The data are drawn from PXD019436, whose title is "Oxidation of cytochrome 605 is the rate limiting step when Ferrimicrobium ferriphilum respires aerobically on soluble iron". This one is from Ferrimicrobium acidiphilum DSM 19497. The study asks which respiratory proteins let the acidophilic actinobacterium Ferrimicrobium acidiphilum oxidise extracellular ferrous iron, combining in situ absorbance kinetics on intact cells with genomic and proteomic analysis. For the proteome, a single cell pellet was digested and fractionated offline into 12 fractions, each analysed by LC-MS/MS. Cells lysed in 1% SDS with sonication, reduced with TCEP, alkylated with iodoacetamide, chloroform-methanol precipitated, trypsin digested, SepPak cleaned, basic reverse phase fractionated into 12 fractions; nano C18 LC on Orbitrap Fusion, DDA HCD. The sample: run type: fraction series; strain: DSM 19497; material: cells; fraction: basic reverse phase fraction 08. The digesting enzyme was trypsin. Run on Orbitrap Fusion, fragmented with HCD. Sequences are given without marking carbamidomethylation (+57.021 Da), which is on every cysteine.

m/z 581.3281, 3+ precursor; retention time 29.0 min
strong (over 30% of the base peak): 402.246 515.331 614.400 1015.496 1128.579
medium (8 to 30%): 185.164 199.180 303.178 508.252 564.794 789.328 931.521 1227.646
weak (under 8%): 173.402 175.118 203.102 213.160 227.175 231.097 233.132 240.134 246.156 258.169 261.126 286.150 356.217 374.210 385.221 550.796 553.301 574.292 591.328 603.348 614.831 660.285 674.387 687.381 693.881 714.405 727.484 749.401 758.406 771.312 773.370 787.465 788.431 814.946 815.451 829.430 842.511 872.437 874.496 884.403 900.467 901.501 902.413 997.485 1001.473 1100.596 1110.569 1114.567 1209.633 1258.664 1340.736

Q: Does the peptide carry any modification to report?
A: No reportable modification.

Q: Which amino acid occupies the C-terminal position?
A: R = arginine.

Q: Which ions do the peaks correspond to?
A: y1 at 175.118, y2 at 246.156, y3 at 303.178, y4 at 402.246, y5 at 515.331, y5^2 at 258.169, y6 at 614.400, y7 at 727.484, y8 at 842.511, y12 at 1258.664, y13^2 at 693.881, y14^2 at 758.406, y15^2 at 814.946, b2 at 227.175, b3 at 356.217, b6 at 714.405, b7 at 829.430, b8 at 900.467, b9 at 1015.496, b9^2 at 508.252, b10 at 1128.579, b10^2 at 564.794, b11 at 1227.646, b12 at 1340.736, y3-NH3 at 286.150, y4-NH3 at 385.221, y14-H2O^2 at 749.401, b9-H2O at 997.485, b10-H2O at 1110.569, b11-H2O at 1209.633, a2 at 199.180, int. LV-CO at 185.164, int. TE-CO at 203.102, int. LV at 213.160, int. TE at 231.097, y15^2 iso1 at 815.451

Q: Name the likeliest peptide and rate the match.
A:
1. IIEKTEDADLVIVGAR: 99%

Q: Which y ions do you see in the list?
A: y1, y2, y3, y4, y5, y6, y7, y8, y12, y13, y14 and y15.